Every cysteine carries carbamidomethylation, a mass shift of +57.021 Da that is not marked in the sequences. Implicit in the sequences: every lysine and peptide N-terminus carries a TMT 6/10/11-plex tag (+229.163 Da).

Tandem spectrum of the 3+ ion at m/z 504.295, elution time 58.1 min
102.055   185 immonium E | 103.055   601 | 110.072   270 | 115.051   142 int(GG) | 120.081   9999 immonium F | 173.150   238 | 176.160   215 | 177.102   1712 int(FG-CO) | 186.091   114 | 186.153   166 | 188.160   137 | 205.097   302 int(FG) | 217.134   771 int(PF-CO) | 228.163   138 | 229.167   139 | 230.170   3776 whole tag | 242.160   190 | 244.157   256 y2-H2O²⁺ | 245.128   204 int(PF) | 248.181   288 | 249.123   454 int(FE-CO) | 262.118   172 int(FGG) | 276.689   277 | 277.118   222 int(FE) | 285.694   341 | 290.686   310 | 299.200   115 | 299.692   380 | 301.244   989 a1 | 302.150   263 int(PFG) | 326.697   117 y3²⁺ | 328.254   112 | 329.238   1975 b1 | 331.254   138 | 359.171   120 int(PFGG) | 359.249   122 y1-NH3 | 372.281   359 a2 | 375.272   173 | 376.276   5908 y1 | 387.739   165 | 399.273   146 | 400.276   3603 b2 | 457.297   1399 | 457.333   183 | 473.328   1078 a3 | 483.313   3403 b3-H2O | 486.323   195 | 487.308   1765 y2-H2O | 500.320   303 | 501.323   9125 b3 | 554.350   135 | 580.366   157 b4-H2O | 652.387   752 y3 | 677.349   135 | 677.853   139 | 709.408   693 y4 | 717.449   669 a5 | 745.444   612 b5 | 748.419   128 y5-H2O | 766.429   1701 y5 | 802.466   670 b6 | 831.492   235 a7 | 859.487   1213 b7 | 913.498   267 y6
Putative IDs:
1. VATPFGGFEK (0.99)
Modifications: only the fixed ones
Formula: C66[13C]8H113N13[15N]2O18
Calculated mass: 1509.8597 Da
Matched intensity: 88%
Cleavages seen: 8 of 9
Measured neutral mass: 1509.863 Da

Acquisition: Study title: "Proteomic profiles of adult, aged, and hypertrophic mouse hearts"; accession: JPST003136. Sample species: Mus musculus. The sample: strain: C57BL/6J; material: heart left ventricle. Proteolysis: trypsin. Mass spectrometer Q Exactive, fragmentation HCD.